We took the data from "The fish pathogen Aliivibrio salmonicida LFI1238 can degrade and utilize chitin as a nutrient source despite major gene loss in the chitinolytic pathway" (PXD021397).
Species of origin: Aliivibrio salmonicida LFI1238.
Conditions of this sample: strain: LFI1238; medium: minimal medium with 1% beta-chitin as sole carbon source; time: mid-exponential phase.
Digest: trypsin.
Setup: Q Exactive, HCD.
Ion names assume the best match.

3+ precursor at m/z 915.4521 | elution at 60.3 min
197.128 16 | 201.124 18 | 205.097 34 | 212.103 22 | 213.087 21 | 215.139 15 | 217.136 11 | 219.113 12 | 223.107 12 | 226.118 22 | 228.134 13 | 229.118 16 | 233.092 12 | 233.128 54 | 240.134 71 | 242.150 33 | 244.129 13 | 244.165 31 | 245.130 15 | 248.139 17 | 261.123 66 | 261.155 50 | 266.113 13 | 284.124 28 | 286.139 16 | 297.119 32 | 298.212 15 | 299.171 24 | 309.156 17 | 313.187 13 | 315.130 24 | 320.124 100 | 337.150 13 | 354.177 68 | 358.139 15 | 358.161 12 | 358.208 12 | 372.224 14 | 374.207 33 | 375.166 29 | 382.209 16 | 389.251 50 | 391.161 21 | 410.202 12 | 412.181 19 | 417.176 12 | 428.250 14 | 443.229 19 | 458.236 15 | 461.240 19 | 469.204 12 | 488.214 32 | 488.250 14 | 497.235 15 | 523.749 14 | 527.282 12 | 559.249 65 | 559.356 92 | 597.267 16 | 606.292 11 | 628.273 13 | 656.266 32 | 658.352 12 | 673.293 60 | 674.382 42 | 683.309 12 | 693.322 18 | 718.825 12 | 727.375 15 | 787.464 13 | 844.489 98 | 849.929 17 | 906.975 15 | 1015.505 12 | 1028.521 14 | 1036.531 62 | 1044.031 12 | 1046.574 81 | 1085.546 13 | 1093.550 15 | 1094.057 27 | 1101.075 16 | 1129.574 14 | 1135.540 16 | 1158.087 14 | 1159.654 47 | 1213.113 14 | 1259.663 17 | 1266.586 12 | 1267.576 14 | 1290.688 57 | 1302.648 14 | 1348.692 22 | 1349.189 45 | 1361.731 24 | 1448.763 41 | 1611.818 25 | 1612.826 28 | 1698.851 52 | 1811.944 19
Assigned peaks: internal-LS at 201.124; b2 at 205.097; internal-NP at 212.103; internal-DP at 213.087; internal-ML-CO at 217.136; internal-LD at 229.118; internal-PY-CO at 233.128; internal-PAA at 240.134; internal-AGL at 242.150; y2-NH3 at 244.129; internal-ML at 245.130; internal-PY at 261.123; y2 at 261.155; internal-DPA at 284.124; internal-GLD at 286.139; b3 at 320.124; internal-PAAN at 354.177; y3-NH3 at 372.224; internal-PYL at 374.207; internal-NPY at 375.166; y3 at 389.251; b4 at 417.176; internal-PYLS at 461.240; b5 at 488.214; internal-NPYL at 488.250; b6 at 559.249; y5 at 559.356; b7-NH3 at 656.266; b7 at 673.293; y6 at 674.382; y7 at 787.464; y8 at 844.489; y16++ at 849.929; y19++ at 1036.531; y10 at 1046.574; y20++ at 1093.550; y20++ isotope at 1094.057; y11 at 1159.654; y23++ at 1213.113; y12 at 1290.688; y13 at 1361.731; y14 at 1448.763; y15 at 1611.818; y15 isotope at 1612.826; y16 at 1698.851; y17 at 1811.944
Best candidate: FGDPAANPYLSYSAMLMAGLDGIKNK (almost certain)
Calculated mass: 2743.3350 Da
Precursor error: -0.2 ppm
Matched intensity: 67%
Cleavages seen: 20 of 25
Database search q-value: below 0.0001
Residues whose order the peaks leave open: F1-G2, P8-Y9, M17-A18, G22-I23, N25-K26